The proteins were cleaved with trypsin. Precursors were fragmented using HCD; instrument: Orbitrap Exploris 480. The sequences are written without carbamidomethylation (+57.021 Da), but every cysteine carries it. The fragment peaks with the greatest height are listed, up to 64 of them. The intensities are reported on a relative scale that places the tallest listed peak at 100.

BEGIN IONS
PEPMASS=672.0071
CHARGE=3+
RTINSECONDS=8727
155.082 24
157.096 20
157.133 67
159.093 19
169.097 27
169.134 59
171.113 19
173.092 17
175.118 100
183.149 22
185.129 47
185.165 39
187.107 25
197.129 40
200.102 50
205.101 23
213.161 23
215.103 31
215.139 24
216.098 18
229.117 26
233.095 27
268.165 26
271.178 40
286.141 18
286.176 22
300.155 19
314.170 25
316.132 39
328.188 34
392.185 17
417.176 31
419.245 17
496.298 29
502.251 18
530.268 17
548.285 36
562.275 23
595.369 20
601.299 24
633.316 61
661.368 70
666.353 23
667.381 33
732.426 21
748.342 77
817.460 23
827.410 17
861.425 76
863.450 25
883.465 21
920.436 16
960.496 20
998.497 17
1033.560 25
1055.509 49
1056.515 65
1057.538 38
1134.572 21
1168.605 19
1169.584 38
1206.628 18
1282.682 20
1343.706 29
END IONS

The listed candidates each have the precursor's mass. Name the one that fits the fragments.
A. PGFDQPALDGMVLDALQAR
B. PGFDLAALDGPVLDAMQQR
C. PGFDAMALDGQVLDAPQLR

Candidate B. b and y ions matched in the spectrum: 3 for A, 11 for B and 3 for C.

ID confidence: 99%
Assigned peaks: b2 (155.082); y1 (175.118); LDG internal (286.141); DLA internal (300.155); VLD internal (328.188); b4 (417.176); b5 (530.268); y4 (562.275); b6 (601.299); y5 (633.316); y6 (748.342); y7 (861.425); y8 (960.496); y9 (1057.538)